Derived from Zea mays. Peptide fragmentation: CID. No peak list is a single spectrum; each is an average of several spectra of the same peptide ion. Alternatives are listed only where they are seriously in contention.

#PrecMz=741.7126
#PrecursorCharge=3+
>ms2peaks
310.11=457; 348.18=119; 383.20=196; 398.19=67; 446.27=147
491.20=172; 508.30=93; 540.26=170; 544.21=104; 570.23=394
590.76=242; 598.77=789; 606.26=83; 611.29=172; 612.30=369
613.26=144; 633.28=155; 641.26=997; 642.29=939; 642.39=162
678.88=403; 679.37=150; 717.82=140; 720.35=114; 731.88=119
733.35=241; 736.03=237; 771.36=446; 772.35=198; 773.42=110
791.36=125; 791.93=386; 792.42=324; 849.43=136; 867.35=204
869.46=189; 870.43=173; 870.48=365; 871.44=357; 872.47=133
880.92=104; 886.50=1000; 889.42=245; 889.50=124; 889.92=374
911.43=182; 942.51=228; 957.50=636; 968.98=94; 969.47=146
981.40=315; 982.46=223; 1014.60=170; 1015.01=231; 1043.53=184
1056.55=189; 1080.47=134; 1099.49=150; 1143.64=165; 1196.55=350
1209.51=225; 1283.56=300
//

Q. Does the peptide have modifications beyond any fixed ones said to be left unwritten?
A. No, none.

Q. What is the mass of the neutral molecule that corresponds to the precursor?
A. 2222.116 Da = 3 × (m/z − 1.00728).

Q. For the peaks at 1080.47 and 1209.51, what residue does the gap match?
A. A difference of 129.04 is observed; it matches glutamate (E), residue mass 129.04.

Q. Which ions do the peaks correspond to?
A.
- 310.11: b3
- 383.20: internal PVW
- 446.27: y3
- 491.20: b9++
- 570.23: b5
- 613.26: a6
- 641.26: b6
- 642.39: y5
- 678.88: y11++
- 679.37: y11++ isotope
- 717.82: b13++
- 736.03: parent-NH3+++
- 791.36: b14++
- 791.93: y13++
- 792.42: y13++ isotope
- 867.35: b8
- 869.46: y7-NH3
- 880.92: b16-NH3++
- 886.50: y7
- 889.42: b16++
- 889.92: b16++ isotope
- 957.50: y16++
- 981.40: b9
- 982.46: b17++
- 1014.60: y8
- 1015.01: y17++
- 1043.53: y18++
- 1080.47: b10
- 1143.64: y9
- 1209.51: b11

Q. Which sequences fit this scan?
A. HGDPYAPENVEKPFPVWIK - 0.99

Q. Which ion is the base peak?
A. mz=886.50; ion=y7; description=the last 7 residues (PFPVWIK), charge 1+